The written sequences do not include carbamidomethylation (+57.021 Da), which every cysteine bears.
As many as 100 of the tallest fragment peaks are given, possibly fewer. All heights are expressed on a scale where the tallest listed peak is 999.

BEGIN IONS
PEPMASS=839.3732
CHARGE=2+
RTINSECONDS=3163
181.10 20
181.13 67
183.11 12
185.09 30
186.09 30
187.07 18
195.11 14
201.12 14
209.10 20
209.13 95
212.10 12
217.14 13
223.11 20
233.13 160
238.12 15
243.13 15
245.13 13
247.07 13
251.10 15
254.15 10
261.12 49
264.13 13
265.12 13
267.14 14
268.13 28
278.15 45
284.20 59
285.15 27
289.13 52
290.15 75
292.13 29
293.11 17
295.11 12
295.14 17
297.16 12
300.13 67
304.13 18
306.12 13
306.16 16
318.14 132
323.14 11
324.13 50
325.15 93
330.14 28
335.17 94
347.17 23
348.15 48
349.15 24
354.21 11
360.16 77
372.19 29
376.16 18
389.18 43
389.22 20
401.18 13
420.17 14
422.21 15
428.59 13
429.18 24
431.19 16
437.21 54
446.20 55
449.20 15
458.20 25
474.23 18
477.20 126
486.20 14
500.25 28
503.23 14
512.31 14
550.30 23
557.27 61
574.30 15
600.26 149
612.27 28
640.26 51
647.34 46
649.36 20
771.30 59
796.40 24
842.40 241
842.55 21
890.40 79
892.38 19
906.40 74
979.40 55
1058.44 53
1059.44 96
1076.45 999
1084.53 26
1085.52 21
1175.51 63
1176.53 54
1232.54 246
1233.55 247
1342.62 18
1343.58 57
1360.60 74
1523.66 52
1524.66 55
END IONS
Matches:
- GPYQGVPSYEYMMR: 0.99
Molecular formula: C75H108N18O22S2
Monoisotopic mass: 1676.7327 Da
Mass error: -0.5 ppm
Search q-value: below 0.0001
Source protein: Radial spokehead-like protein (LMXM_07_0930, E9ALB0)
Position in protein: 98-111
Organism: Leishmania mexicana
Observed mass: 1676.732 Da
Assignments:
185.09 int PS
186.09 int QG
223.11 int SY-CO
233.13 int PY-CO
251.10 int SY
254.15 int GVP
261.12 int PY
264.13 int YQ-CO
265.12 int YE-CO
285.15 int QGV
289.13 y2-NH3
290.15 a3
292.13 int YQ
293.11 int YE
295.11 int YM
300.13 b3-H2O
306.16 y2
318.14 b3
330.14 int PSY-H2O
348.15 int PSY
349.15 int YQG
420.17 y3-NH3
429.18 b4-NH3
446.20 b4
477.20 int PSYE
486.20 b5-NH3
503.23 b5
600.26 y4
640.26 int PSYEY
771.30 int PSYEYM
979.40 y7
1058.44 y8-H2O
1076.45 y8
1175.51 y9
1232.54 y10
1233.55 y10 M+1
1343.58 y11-NH3
1360.60 y11
1523.66 y12
1524.66 y12 M+1

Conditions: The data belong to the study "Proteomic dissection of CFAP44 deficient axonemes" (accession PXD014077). The biological material was derived from Leishmania mexicana MHOM/GT/2001/U1103. Recorded for this sample: strain: MHOM/GT/2001/U1103 Cas9 T7; material: flagellar skeletons (axonemes) of promastigotes; genotype: parental (Cas9 T7); extract: detergent- and salt-insoluble flagellar skeleton fraction. Protease for the digest: trypsin. These are HCD spectra acquired on Q Exactive.